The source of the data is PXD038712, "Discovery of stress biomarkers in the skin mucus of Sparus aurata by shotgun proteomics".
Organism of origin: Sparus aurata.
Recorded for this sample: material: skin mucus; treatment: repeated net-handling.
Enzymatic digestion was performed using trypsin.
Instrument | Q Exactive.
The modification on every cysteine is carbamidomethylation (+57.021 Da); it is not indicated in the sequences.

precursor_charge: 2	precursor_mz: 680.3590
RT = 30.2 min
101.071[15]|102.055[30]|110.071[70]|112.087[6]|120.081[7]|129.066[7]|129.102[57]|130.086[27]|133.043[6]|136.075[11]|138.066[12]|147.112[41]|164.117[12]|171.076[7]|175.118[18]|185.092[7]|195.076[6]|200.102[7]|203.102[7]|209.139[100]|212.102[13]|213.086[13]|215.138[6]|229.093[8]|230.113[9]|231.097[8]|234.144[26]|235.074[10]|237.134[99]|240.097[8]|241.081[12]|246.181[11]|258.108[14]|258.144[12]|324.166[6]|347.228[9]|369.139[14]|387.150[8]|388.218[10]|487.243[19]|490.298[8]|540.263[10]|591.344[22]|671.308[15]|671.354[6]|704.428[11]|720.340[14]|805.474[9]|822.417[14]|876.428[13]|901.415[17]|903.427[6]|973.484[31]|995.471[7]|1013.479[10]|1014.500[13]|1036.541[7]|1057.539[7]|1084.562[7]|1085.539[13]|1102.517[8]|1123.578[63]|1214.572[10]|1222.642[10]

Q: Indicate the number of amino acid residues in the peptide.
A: 13 amino acid residues.

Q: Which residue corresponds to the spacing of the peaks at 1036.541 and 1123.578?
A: The spacing of 87.037 matches serine (S), whose residue mass is 87.032.

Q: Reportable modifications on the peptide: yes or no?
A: The answer is no.

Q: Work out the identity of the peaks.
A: 102.055 -> immonium E; 110.071 -> immonium H; 129.102 -> y1-H2O+; 130.086 -> y1-NH3+; 147.112 -> y1+; 203.102 -> internal TE-CO; 209.139 -> a2+; 213.086 -> internal TE-H2O; 215.138 -> internal TL; 231.097 -> internal TE; 234.144 -> y2+; 237.134 -> b2+; 324.166 -> b3+; 347.228 -> y3+; 671.354 -> precursor-H2O++; 822.417 -> y8+; 995.471 -> b10-H2O+; 1013.479 -> b10+; 1036.541 -> y10+; 1123.578 -> y11+; 1222.642 -> y12+

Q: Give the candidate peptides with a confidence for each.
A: HVSTLTESSALSK
Conf.: high
Competing matches: none found

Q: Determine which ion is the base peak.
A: That's a2+ at m/z 209.139, in other words the first 2 residues (HV), charge 1+, minus CO.

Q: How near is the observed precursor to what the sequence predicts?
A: theoretical_mz=680.3594; error=-0.5 ppm.

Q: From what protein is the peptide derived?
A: E3 UFM1-protein ligase 1 (UFL1, A0A671U920), residues 403 to 415.